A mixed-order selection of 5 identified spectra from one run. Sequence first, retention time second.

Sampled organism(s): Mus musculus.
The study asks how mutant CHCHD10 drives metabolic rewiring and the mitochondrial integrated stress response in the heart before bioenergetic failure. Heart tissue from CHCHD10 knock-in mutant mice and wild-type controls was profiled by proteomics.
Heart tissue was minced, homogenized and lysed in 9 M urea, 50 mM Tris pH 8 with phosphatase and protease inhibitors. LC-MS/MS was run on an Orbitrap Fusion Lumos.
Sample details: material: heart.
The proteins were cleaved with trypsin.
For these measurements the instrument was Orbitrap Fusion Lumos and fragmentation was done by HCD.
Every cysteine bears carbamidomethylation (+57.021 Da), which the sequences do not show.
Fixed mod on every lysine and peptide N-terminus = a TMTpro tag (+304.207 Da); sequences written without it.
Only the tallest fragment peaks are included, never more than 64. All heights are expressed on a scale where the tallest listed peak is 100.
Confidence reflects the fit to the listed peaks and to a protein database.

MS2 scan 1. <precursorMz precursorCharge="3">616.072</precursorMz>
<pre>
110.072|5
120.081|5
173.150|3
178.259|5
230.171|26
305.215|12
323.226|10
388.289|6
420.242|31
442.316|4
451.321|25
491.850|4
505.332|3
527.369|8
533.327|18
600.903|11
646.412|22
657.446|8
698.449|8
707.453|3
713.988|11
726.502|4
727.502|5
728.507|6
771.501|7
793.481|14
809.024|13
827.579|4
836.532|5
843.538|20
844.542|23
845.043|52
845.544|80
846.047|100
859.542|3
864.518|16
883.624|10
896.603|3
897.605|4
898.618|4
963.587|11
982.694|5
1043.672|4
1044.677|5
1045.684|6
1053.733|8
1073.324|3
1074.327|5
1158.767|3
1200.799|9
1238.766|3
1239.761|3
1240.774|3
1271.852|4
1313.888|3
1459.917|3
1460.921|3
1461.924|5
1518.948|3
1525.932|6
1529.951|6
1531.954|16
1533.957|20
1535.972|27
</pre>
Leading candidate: DIIFAVKK
Probability: 0.99
Explained peaks:
  120.081 imm(F)
  305.215 intact tag
  420.242 b1
  442.316 y2(2+)
  451.321 y1
  491.850 y3(2+)
  505.332 a2
  527.369 y4(2+)
  533.327 b2
  600.903 y5(2+)
  646.412 b3
  657.446 y6(2+)
  698.449 b7(2+)
  713.988 y7(2+)
  793.481 b4
  864.518 b5
  883.624 y2
  963.587 b6
  982.694 y3
  1053.733 y4
  1200.799 y5
  1313.888 y6
RT: 67.3 min

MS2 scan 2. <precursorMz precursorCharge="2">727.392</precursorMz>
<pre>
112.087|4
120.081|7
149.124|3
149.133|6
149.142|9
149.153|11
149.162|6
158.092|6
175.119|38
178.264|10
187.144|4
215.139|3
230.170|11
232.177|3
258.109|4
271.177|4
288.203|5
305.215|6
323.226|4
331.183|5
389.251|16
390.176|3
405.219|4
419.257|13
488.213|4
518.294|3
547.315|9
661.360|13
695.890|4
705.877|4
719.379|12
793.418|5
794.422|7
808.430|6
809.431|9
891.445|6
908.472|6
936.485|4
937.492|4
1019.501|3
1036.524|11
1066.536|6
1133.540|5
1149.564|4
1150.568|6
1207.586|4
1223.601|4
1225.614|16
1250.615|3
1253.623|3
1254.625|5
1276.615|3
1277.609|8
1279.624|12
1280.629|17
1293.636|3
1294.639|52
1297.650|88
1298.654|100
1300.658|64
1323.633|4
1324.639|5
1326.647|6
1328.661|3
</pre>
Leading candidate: NQNFQETLR
Probability: 0.99
Explained peaks:
  112.087 imm(R-NH3)
  120.081 imm(F)
  158.092 y1-NH3
  175.119 y1
  271.177 y2-NH3
  288.203 y2
  305.215 intact tag
  389.251 y3
  419.257 b1
  518.294 y4
  547.315 b2
  661.360 b3
  793.418 y6
  808.430 b4
  936.485 b5
  937.492 b5 isotope
RT: 29.6 min

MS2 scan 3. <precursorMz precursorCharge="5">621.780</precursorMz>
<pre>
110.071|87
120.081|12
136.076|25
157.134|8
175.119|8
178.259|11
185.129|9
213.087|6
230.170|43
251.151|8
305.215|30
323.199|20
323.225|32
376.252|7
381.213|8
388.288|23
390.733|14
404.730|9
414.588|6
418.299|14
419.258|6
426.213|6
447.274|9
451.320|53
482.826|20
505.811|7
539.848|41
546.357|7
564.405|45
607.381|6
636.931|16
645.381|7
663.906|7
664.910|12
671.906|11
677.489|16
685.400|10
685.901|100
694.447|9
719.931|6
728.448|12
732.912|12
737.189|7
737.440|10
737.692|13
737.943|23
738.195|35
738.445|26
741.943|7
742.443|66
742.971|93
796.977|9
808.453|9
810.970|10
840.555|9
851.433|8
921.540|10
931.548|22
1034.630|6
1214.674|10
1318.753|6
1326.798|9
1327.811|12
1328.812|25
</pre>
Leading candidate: LGGKNYELHPDKYILK
Probability: 0.99
Explained peaks:
  110.071 imm(H)
  136.076 imm(Y)
  213.087 internal PD
  251.151 internal LH
  305.215 intact tag
  418.299 b1
  451.320 y1
  482.826 b4(2+)
  539.848 b5(2+)
  564.405 y2
  636.931 y5(2+)
  677.489 y3
  685.901 b7(2+)
  694.447 y6(2+)
  742.443 b8(2+)
  742.971 y7(2+)
  808.453 internal PDKY
  810.970 b9(2+)
  840.555 y4
  921.540 internal PDKYI
RT: 60.2 min

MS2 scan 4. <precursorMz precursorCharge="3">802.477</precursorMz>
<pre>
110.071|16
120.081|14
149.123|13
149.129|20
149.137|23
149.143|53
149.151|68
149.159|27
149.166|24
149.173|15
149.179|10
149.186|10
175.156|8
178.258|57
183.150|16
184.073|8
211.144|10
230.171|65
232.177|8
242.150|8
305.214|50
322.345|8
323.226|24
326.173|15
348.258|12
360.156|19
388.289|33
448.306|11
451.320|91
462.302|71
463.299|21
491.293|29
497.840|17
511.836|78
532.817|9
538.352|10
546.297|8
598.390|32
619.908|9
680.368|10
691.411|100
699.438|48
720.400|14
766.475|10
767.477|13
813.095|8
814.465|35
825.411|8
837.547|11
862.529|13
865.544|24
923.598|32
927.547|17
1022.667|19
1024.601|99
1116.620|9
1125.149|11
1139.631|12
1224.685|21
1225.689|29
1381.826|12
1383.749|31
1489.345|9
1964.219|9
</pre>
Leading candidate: WKVPFDPLDTFK
Probability: 0.99
Explained peaks:
  120.081 imm(F)
  183.150 internal PL-CO
  211.144 internal PL
  305.214 intact tag
  326.173 internal DPL
  360.156 internal PFD
  451.320 y1
  462.302 b2(2+)
  463.299 a1
  491.293 b1
  511.836 b3(2+)
  598.390 y2
  691.411 b6(2+)
  699.438 y3
  814.465 y4
  923.598 b2
  927.547 y5
  1022.667 b3
  1024.601 y6
  1139.631 y7
  1381.826 b6
  1383.749 y9
RT: 99.3 min

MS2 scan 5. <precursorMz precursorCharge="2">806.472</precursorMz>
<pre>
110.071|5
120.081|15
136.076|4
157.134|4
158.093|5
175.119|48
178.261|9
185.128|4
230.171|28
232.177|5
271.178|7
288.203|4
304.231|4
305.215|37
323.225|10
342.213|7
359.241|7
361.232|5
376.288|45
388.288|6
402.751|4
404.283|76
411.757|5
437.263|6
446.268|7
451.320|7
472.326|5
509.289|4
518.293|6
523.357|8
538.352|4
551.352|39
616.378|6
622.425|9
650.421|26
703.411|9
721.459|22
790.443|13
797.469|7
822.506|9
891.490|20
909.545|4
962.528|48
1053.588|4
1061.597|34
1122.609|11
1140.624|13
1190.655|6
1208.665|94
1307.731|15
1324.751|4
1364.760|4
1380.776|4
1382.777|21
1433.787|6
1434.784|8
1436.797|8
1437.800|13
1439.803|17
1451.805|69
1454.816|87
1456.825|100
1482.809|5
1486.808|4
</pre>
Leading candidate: VFVATSSGSIAIR
Probability: 0.99
Explained peaks:
  120.081 imm(F)
  157.134 internal IA-CO
  158.093 y1-NH3
  175.119 y1
  185.128 internal IA
  271.178 y2-NH3
  288.203 y2
  305.215 intact tag
  342.213 y3-NH3
  359.241 y3
  376.288 a1
  404.283 b1
  472.326 y4
  523.357 a2
  551.352 b2
  616.378 y6
  622.425 a3
  650.421 b3
  703.411 y7
  721.459 b4
  790.443 y8
  797.469 p-H2O(2+)
  822.506 b5
  891.490 y9
  909.545 b6
  962.528 y10
  1053.588 b8
  1061.597 y11
  1122.609 b9-H2O
  1140.624 b9
  1190.655 y12-H2O
  1208.665 y12
  1324.751 b11
RT: 64.1 min